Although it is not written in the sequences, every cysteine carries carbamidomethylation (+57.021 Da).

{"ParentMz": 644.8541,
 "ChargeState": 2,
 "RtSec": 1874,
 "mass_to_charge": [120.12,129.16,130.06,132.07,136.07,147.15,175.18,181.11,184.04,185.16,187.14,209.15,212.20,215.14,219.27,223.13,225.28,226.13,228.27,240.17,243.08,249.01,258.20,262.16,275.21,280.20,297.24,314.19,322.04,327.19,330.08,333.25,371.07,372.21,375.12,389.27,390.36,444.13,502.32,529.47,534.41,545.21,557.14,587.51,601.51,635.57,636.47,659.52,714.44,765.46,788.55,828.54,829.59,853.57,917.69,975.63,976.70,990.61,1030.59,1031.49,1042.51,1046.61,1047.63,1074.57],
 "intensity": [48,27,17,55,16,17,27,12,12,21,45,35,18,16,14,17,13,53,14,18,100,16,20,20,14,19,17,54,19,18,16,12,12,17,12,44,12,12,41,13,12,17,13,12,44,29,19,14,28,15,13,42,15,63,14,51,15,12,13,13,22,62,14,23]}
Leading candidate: NQAFNIVLNQK
Confidence in the match: 99%
Could also be: -
Modifications: none
Calculated mass: 1287.6935 Da
Precursor mass error: +0.1 ppm
Bonds covered: 9 of 10
Protein: Chaperone SurA (surA, P57240)
Protein positions: 397-407
Observed mass: 1287.694 Da
Annotation: F immonium (120.12), y1-H2O (129.16), y1 (147.15), a2 (215.14), b2-NH3 (226.13), b2 (243.08), y2-NH3 (258.20), y2 (275.21), b3-NH3 (297.24), b3 (314.19), y3-NH3 (372.21), y3 (389.27), y3 M+1 (390.36), b4-NH3 (444.13), y4 (502.32), y5 (601.51), y6 (714.44), y7 (828.54), y7 M+1 (829.59), y8 (975.63), y8 M+1 (976.70), y9 (1046.61), y9 M+1 (1047.63)

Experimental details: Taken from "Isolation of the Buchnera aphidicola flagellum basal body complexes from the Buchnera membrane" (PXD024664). The analysed material came from Buchnera aphidicola str. APS (Acyrthosiphon pisum). Cleavage enzyme: trypsin. What were the spectra measured on? Orbitrap Fusion. Fragments were measured at unit resolution, so match them within 0.5 m/z.